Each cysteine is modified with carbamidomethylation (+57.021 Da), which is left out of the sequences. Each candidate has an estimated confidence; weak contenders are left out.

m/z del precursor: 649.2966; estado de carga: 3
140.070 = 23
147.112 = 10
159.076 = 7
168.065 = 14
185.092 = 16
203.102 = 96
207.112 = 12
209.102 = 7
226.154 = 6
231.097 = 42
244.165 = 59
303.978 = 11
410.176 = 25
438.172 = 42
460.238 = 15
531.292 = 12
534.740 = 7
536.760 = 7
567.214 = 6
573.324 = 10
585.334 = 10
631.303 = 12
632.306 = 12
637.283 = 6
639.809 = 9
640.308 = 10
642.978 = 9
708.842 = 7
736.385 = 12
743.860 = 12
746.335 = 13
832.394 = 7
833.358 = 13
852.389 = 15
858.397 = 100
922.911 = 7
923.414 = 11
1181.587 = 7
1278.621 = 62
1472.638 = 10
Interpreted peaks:
y16++: 858.40
a2: 203.10
y11: 1278.62
y2: 244.17
b2: 231.10
internal PS: 185.09
y4: 460.24
y11-NH3++: 631.30
y13++: 743.86
y6: 736.39
y17++ isotope: 923.41
y1: 147.11
y11++ isotope: 640.31
y5: 573.32
y11++: 639.81
internal AH: 209.10
y17++: 922.91
y2-H2O: 226.15
Likeliest peptide: TEGGDAHPSETQYISEPK
Posterior probability: 99%
Theoretical neutral mass: 1944.8701 Da | Error: -1.1 ppm | Bonds covered: 9 of 17 | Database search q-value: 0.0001 | Taxon: Bos taurus | Measured neutral mass: 1944.868 Da

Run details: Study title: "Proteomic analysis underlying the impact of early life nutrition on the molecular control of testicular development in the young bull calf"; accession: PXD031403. Derived from Bos taurus. Sample conditions: material: testes parenchyma. Proteins were digested with trypsin. Spectra were acquired by HCD fragmentation; the instrument was Q Exactive.